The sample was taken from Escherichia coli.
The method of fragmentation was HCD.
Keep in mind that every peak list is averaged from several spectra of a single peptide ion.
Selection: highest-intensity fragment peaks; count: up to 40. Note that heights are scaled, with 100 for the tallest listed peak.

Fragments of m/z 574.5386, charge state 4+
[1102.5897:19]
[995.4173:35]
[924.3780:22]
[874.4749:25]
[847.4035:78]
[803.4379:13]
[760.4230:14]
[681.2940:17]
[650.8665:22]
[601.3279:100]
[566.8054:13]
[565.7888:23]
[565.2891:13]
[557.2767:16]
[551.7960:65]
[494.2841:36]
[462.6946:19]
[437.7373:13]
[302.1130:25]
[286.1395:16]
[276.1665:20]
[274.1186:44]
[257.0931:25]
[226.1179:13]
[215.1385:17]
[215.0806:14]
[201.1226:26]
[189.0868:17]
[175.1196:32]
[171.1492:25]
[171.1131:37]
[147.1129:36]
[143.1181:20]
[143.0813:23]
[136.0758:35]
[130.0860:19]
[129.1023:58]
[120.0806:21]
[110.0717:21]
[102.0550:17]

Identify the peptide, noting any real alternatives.
#1 SEQHAQGADAVVDLNNELKTR: 99%

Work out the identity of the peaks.
102.0550 [immonium E]; 110.0717 [immonium H]; 143.1181 [AV-CO internal]; 171.1131 [AV internal]; 175.1196 [y1]; 189.0868 [a2]; 276.1665 [y2]; 286.1395 [DAV internal]; 437.7373 [y7²⁺]; 462.6946 [b9²⁺]; 494.2841 [y8²⁺]; 551.7960 [y9²⁺]; 601.3279 [y10²⁺]; 650.8665 [y11²⁺]; 681.2940 [b6]; 760.4230 [y6]; 874.4749 [y7]; 924.3780 [b9]; 995.4173 [b10]; 1102.5897 [y9]

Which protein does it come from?
Lysine--tRNA ligase (lysS, P0A8N3), residues 2 to 22.